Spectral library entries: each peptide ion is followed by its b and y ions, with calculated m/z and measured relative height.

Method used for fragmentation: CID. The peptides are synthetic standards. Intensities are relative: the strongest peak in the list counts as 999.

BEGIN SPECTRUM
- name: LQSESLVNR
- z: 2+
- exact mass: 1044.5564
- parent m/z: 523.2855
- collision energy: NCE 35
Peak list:
175.119|10 "y1+"
242.150|410 "b2+"
289.162|90 "y2+"
294.677|30 "y5++"
329.182|50 "b3+"
388.230|120 "y3+"
458.225|140 "b4+"
466.743|80 "y8++"
501.314|60 "y4+"
545.257|10 "b5+"
588.346|180 "y5+"
658.341|40 "b6+"
717.389|160 "y6+"
757.409|30 "b7+"
804.421|999 "y7+"
871.452|10 "b8+"
END SPECTRUM

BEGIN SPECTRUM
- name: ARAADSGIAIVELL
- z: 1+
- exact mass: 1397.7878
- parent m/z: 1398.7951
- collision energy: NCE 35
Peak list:
657.418|999 "y6+"
742.384|500 "b8+"
770.502|999 "y7+"
813.421|500 "b9+"
END SPECTRUM

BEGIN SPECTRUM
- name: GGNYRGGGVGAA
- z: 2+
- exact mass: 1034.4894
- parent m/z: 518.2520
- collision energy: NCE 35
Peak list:
161.092|20 "y2+"
218.114|80 "y3+"
229.093|10 "b3+"
317.182|20 "y4+"
374.203|30 "y5+"
392.156|40 "b4+"
409.699|40 "b9++"
431.225|40 "y6+"
438.210|70 "b10++"
461.230|80 "y10++"
473.728|999 "b11++"
488.246|100 "y7+"
489.741|40 "y11++"
548.258|100 "b5+"
605.279|40 "b6+"
644.347|60 "y8+"
662.300|60 "b7+"
719.322|50 "b8+"
807.411|30 "y9+"
818.390|430 "b9+"
875.412|110 "b10+"
946.449|10 "b11+"
END SPECTRUM

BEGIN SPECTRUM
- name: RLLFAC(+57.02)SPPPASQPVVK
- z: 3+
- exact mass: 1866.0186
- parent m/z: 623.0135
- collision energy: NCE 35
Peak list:
413.245|10 "y8++"
424.726|30 "b7++"
442.302|20 "y4+"
461.771|70 "y9++"
473.252|90 "b8++"
510.298|999 "y10++"
521.779|100 "b9++"
530.345|20 "b4+"
553.814|50 "y11++"
570.361|10 "y5+"
601.382|20 "b5+"
605.824|30 "b11++"
657.393|10 "y6+"
713.369|20 "b13++"
761.413|40 "b6+"
825.483|100 "y8+"
848.445|340 "b7+"
860.964|30 "b16++"
922.536|130 "y9+"
1019.588|50 "y10+"
END SPECTRUM